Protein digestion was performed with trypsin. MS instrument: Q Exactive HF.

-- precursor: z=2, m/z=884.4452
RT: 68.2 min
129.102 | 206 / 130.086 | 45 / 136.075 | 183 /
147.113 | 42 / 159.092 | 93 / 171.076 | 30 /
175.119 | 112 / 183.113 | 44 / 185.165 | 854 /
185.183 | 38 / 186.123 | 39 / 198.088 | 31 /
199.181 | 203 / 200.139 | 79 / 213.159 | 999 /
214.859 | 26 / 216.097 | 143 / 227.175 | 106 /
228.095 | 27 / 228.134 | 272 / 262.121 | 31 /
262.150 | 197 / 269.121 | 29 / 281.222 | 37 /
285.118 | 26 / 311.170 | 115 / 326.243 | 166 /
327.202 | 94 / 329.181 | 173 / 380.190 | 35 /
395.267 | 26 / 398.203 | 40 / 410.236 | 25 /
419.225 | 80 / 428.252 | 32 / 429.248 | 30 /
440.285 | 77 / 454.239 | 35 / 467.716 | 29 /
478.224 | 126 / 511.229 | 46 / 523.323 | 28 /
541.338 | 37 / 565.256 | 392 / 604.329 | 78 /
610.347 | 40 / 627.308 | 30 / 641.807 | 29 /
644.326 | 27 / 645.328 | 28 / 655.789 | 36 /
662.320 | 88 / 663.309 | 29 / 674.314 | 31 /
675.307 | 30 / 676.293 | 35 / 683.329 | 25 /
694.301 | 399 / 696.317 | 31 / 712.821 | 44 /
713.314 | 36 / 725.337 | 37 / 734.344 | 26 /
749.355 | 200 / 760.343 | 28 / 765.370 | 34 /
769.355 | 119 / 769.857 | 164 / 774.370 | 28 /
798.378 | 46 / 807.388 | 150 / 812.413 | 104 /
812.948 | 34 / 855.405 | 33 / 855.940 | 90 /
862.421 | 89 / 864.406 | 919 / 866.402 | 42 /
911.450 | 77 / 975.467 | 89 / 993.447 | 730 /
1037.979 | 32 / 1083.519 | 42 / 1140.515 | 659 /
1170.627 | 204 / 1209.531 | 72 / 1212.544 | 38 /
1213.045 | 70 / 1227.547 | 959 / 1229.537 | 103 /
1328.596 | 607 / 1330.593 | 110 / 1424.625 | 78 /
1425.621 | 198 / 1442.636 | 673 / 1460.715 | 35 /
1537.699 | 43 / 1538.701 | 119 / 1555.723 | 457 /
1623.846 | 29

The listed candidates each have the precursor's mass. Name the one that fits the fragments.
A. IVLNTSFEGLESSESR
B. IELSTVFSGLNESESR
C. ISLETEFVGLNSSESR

It is A, IVLNTSFEGLESSESR.

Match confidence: very strong
Matched peaks: 213.159 -> b2; 1227.547 -> y11; 864.406 -> y8; 185.165 -> a2; 993.447 -> y9; 1442.636 -> y13; 1140.515 -> y10; 1328.596 -> y12; 1555.723 -> y14; 694.301 -> y6; 565.256 -> y5; 228.134 -> LN internal; 1425.621 -> y13-NH3; 262.150 -> y2; 329.181 -> LNT internal; 326.243 -> b3; 769.857 -> y14-NH3²⁺; 807.388 -> y7; 216.097 -> NT internal; 478.224 -> y4; 769.355 -> y14-H2O²⁺; 1538.701 -> y14-NH3; 311.170 -> LNT-H2O internal; 175.119 -> y1; 327.202 -> VLN internal; 200.139 -> LN-CO internal; 1424.625 -> y13-H2O; 440.285 -> b4; 1209.531 -> y11-H2O; 712.821 -> y13-H2O²⁺; 1537.699 -> y14-H2O; 541.338 -> b5; 713.314 -> y13-NH3²⁺; 655.789 -> y12-H2O²⁺; 676.293 -> y6-H2O; 428.252 -> VLNT internal; 198.088 -> NT-H2O internal; 523.323 -> b5-H2O